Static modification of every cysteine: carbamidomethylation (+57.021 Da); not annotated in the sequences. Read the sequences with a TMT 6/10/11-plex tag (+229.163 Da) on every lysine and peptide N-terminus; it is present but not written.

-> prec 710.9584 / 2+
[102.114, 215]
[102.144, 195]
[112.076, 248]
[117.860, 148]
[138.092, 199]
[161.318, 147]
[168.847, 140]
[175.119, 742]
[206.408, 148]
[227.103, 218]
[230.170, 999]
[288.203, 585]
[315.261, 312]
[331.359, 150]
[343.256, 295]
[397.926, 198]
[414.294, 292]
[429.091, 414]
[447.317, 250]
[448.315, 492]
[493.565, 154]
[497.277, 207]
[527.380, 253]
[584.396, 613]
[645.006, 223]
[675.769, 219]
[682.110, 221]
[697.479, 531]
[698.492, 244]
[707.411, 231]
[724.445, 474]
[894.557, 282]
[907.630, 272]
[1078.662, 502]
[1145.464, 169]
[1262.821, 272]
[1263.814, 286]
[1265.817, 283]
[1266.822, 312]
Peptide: LALGIPLPELR - 99%
Mods: only the fixed ones; Formula: C64[13C]4H118N15[15N]O16; Calculated mass: 1419.9016 Da; Intensity explained: 56%; Source protein: Multifunctional protein CAD (Cad, A0A8I5ZMM2); Precursor neutral mass: 1419.902 Da; Order not shown by the fragments: P6-L7, P8-E9
Assigned peaks: 230.170 -> whole tag, 175.119 -> y1, 584.396 -> b4, 288.203 -> y2, 697.479 -> b5, 1078.662 -> y10, 724.445 -> y6, 315.261 -> a1, 343.256 -> b1, 414.294 -> b2, 894.557 -> y8, 907.630 -> b7, 527.380 -> b3, 707.411 -> y6-NH3, 227.103 -> int(PE), 497.277 -> y4-NH3

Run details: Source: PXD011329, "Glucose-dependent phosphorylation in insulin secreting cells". organism=Rattus norvegicus. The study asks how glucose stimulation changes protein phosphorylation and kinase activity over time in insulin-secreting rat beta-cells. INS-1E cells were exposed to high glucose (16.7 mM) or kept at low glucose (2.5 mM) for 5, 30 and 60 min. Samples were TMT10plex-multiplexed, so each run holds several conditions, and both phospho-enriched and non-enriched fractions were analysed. Sample details: strain: INS-1E; material: cell lysate; medium: Krebs-Ringer bicarbonate HEPES buffer; multiplexed conditions: high glucose 16.7 mM and low glucose 2.5 mM at 5, 30 and 60 min. Enzymatic digestion was performed using trypsin. Acquisition instrument: LTQ Orbitrap Elite.